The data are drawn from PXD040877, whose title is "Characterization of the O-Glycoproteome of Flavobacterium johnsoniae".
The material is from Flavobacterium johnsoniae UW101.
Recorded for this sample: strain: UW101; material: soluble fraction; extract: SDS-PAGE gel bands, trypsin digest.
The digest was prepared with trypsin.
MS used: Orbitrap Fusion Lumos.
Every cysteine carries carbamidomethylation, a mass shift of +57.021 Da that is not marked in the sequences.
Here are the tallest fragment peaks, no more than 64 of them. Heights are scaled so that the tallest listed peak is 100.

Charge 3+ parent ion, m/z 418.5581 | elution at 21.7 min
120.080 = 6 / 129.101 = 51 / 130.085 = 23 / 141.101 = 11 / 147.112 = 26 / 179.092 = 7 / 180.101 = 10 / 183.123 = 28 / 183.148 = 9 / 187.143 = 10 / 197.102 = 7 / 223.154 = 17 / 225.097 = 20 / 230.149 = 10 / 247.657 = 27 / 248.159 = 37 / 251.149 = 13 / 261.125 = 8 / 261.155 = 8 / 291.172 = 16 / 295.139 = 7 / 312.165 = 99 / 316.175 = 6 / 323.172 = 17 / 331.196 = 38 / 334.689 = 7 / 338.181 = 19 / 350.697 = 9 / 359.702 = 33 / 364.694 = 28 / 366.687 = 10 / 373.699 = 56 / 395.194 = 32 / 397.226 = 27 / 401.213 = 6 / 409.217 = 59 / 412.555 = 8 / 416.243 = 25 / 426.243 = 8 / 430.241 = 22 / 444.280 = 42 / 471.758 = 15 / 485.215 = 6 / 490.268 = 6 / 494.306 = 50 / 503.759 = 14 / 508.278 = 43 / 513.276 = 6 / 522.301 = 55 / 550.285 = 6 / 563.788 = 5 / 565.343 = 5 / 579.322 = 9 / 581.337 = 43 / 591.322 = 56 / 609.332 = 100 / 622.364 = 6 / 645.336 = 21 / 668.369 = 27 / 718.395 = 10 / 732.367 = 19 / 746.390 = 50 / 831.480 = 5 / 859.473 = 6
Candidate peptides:
* (+26.02)-REPISHIM(+15.99)TK, probability 85%
Mods: an acetaldehyde adduct on the N-terminus and oxidation on M8 | Precursor error: -5.8 ppm | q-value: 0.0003 | From protein: CBS domain containing protein (Fjoh_1068, A5FL09) | Location: 4-13 | Taxon: Flavobacterium johnsoniae
Ion assignments: {"y1-H2O": 129.101, "y1-NH3": 130.085, "y1": 147.112, "b1": 183.123, "int(SH-CO)": 197.102, "int(HI-CO)": 223.154, "int(SH)": 225.097, "y2-H2O": 230.149, "y2": 248.159, "int(HI)": 251.149, "int(IM(+15.99))": 261.125, "y5-CH4SO++": 291.172, "b2-NH3": 295.139, "b2": 312.165, "y5++": 323.172, "y3-CH4SO": 331.196, "y6-CH4SO++": 334.689, "int(ISH)": 338.181, "b6-H2O++": 364.694, "y6++": 366.687, "b6++": 373.699, "y3": 395.194, "precursor-CH4SO+++": 397.226, "b3": 409.217, "precursor-H2O+++": 412.555, "b7++": 430.241, "y4-CH4SO": 444.280, "y8++": 471.758, "int(SHIM(+15.99))": 485.215, "y4-H2O": 490.268, "a4": 494.306, "b8++": 503.759, "y4": 508.278, "b4": 522.301, "a5": 581.337, "b5-H2O": 591.322, "b5": 609.332, "y5": 645.336, "y6-CH4SO": 668.369, "a6": 718.395, "y6": 732.367, "b6": 746.390, "a7": 831.480, "b7": 859.473}